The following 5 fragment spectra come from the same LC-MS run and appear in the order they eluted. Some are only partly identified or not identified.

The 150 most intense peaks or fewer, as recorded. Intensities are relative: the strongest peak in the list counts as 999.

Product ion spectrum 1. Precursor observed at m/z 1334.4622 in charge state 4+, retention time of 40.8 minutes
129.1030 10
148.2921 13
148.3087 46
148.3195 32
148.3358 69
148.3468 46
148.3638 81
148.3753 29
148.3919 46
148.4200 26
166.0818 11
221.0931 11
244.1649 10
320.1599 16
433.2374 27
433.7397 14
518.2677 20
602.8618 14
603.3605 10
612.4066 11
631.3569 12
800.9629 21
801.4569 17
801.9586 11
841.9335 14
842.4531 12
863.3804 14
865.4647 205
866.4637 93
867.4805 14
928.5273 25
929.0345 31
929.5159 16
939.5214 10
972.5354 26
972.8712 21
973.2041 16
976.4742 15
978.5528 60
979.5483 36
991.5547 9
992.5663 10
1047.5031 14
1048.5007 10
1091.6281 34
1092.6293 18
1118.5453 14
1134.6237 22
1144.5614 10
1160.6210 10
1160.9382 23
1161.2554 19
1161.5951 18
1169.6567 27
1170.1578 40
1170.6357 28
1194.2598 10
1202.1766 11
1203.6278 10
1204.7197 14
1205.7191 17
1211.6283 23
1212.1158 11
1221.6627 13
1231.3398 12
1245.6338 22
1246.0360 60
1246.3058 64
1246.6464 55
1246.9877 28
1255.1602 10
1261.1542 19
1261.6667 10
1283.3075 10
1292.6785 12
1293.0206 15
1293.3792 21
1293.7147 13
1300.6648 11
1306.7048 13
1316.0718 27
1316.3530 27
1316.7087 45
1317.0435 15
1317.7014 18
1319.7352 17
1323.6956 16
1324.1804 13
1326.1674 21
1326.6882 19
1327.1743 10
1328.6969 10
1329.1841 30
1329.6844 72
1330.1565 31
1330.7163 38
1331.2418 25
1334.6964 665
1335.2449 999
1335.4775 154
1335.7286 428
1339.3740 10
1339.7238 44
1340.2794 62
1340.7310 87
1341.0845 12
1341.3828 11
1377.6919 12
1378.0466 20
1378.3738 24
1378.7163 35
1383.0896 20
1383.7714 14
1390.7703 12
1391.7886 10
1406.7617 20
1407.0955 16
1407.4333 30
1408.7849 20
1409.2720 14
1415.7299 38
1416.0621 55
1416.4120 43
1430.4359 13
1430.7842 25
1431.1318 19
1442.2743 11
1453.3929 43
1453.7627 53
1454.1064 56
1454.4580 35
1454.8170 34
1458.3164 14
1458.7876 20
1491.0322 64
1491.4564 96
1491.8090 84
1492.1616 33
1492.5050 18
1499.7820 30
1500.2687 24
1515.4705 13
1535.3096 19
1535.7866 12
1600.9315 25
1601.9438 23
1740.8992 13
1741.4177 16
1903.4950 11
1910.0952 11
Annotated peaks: no ion series assigned
Sequence: no reliable match
Neutral mass: 5333.820 Da

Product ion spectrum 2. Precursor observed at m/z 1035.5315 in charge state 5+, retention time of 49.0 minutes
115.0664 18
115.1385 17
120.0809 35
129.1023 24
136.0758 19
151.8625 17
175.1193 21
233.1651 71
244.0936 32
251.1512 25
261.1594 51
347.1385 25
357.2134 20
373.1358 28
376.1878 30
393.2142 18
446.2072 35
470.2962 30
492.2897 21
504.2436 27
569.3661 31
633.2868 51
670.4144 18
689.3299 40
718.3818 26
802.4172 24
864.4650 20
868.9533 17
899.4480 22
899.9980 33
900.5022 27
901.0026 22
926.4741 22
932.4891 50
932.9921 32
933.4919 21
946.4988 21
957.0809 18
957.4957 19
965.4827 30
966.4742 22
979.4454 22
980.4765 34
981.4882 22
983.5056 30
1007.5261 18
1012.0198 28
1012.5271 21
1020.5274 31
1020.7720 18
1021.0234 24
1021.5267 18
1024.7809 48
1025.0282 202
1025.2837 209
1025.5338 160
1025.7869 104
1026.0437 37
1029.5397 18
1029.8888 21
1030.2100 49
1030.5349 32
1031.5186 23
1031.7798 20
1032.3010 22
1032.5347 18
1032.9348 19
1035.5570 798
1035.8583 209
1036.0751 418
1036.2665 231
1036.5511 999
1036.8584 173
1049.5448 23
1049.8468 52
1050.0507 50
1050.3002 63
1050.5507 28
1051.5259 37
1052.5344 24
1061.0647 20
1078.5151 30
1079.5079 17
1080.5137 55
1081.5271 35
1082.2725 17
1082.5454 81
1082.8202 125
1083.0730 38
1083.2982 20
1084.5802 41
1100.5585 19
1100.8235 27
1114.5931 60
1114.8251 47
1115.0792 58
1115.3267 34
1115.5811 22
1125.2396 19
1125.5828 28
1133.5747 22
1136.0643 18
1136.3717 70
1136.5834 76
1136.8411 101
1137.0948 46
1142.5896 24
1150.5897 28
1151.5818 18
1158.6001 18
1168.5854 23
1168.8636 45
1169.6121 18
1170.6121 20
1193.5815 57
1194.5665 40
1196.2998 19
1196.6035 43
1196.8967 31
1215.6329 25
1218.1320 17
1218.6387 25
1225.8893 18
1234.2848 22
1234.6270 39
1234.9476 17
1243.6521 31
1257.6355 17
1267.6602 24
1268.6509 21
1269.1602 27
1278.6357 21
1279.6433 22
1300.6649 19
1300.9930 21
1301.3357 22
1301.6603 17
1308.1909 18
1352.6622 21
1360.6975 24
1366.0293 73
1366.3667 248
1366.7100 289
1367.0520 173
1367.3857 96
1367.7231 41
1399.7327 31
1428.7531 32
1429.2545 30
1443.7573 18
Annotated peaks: no ion series assigned
Sequence: none found
Neutral mass: 5172.621 Da

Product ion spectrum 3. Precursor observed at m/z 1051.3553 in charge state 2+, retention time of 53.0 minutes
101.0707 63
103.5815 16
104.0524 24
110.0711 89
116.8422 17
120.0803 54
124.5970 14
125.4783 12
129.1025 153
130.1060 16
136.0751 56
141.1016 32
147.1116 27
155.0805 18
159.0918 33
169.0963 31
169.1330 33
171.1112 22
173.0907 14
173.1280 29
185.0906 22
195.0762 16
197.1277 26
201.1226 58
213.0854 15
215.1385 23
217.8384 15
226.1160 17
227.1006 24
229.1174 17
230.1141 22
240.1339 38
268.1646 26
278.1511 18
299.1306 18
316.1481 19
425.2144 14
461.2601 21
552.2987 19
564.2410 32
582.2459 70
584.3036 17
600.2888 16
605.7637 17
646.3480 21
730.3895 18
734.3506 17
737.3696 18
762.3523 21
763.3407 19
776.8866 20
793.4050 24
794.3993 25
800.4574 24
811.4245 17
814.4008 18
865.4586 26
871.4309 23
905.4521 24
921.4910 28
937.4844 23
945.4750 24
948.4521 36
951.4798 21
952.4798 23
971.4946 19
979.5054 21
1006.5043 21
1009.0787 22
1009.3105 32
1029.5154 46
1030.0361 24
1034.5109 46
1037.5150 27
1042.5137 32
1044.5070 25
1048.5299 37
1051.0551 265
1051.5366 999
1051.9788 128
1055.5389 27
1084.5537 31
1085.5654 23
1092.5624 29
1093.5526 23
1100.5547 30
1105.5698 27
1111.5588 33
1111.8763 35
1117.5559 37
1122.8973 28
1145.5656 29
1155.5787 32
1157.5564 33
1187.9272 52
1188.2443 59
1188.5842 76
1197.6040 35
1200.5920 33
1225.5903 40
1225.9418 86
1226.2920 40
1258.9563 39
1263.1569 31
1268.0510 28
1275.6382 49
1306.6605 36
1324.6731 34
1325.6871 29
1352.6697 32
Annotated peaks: no ion series assigned
Sequence: none found
Neutral mass: 2100.696 Da

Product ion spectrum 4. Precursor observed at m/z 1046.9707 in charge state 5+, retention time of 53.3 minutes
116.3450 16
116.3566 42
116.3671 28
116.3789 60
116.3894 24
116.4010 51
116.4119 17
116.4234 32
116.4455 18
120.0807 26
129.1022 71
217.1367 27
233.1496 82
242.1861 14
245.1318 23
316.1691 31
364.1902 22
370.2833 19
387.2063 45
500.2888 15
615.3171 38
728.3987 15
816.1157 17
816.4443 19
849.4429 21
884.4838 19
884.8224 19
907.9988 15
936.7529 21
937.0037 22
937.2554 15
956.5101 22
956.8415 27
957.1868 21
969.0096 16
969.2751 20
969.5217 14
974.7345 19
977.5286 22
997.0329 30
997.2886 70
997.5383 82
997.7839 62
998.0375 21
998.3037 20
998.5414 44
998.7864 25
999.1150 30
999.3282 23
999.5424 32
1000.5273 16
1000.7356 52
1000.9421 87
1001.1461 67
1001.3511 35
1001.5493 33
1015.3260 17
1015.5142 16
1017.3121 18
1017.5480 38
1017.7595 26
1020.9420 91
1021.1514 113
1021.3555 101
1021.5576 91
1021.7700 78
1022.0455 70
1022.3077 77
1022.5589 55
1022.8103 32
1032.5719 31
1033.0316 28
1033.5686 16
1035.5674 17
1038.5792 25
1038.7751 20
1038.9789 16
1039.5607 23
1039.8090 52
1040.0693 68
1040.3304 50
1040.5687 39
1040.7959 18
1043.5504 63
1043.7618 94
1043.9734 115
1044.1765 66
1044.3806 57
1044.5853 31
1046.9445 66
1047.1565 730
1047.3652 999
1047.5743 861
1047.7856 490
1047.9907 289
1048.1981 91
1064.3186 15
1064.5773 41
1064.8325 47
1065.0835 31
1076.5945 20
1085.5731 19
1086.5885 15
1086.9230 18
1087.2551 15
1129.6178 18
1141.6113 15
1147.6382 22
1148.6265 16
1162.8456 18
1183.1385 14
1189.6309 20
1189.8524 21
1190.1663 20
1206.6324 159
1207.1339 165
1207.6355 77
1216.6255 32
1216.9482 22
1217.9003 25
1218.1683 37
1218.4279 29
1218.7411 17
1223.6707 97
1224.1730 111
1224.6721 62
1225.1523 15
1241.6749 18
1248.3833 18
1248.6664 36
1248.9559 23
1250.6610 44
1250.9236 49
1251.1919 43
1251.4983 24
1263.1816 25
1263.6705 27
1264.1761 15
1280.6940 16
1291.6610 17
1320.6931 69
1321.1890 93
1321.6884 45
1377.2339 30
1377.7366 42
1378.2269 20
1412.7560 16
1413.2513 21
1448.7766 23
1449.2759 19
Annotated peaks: no ion series assigned
Sequence: no reliable match
Neutral mass: 5229.817 Da
Several fragments fit a peptide of similar m/z: MLAAIDLPTLVADLQEQLDNTNSKQNKR, 3+, precursor 1047.22. Ions: b2 245.13, b3 316.17, b4 387.21, b5 500.29, b6 615.32, b7 728.40

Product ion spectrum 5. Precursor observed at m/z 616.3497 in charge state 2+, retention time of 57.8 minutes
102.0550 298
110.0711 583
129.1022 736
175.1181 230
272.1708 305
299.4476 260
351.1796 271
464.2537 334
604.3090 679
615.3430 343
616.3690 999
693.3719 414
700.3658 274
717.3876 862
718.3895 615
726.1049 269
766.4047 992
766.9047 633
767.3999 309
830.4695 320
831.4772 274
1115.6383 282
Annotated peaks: no ion series assigned
Sequence: no confident match
Neutral mass: 1230.685 Da

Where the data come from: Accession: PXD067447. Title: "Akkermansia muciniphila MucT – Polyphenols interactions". The biological source of the sample is Akkermansia muciniphila ATCC BAA-835. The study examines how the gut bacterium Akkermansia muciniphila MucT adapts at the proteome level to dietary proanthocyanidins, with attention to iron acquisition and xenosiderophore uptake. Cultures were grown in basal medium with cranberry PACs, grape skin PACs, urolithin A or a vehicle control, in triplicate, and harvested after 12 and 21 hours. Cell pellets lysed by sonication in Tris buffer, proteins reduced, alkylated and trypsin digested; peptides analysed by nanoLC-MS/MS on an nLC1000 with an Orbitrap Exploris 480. Sample details: strain: MucT (ATCC BAA-835); material: cells; medium: basal medium; treatment: vehicle control; time: 12 h. Proteolytic enzyme: trypsin. Instrument used: Orbitrap Exploris 480. Fragmentation used: HCD.